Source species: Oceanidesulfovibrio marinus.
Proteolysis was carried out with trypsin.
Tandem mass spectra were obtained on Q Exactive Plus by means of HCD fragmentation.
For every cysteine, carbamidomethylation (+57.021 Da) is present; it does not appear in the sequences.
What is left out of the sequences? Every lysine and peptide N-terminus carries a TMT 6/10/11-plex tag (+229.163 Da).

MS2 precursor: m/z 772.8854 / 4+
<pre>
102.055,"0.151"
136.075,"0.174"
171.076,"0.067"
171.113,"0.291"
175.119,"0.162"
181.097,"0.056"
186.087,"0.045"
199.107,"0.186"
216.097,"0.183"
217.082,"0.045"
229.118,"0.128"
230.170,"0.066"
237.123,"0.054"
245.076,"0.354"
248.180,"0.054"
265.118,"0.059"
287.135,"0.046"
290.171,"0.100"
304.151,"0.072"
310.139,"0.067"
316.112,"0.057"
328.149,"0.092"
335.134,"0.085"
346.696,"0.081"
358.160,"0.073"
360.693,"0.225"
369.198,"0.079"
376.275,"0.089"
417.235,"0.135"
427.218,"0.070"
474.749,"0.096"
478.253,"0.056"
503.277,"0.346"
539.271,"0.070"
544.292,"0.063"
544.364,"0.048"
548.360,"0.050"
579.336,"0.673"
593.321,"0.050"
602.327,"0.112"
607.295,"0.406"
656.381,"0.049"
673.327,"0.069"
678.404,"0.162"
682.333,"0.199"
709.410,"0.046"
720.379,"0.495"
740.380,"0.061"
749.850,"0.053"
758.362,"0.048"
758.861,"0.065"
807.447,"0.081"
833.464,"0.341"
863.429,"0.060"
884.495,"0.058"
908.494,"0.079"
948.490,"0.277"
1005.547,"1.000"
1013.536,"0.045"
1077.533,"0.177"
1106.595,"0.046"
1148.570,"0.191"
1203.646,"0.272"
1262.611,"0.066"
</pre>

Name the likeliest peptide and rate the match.
TM[Oxidation]ELLDEANTSTYGNPTPTEVPLGHR
Match confidence: 0.99

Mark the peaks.
1005.547 y9, 579.336 y5, 720.379 b4, 607.295 b3, 245.076 DE internal, 503.277 y9^2, 833.464 b5, 171.113 LG internal, 948.490 b6, 1203.646 y11, 1148.570 b8, 199.107 PT internal, 216.097 NT internal, 1077.533 b7, 136.075 Imm-Y, 678.404 y6, 175.119 y1, 102.055 Imm-E, 229.118 LD internal, 602.327 y11^2, 290.171 y5^2, 328.149 PTE internal, 335.134 YGN internal, 807.447 y7, 369.198 y3, 908.494 y8, 358.160 LDE internal, 427.218 PTEV internal, 310.139 PTE-H2O internal, 230.170 cleaved tag, 1262.611 b9, 863.429 y16^2, 265.118 TY internal, 884.495 b6-CH4SO, 316.112 DEA internal, 181.097 PT-H2O internal, 478.253 b2, 237.123 TY-CO internal, 593.321 y11-H2O^2, 656.381 b4-CH4SO, 287.135 ANT internal, 1106.595 y10, 217.082 DE-CO internal, 1013.536 b7-CH4SO, 186.087 AN internal

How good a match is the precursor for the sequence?
The calculated value is m/z 772.8828, and the resulting error is +3.3 ppm.

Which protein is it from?
Hydroxylamine reductase (priS, A0ABX6NGL5), residues 209 to 234; it is shared, with other genes numbering 1.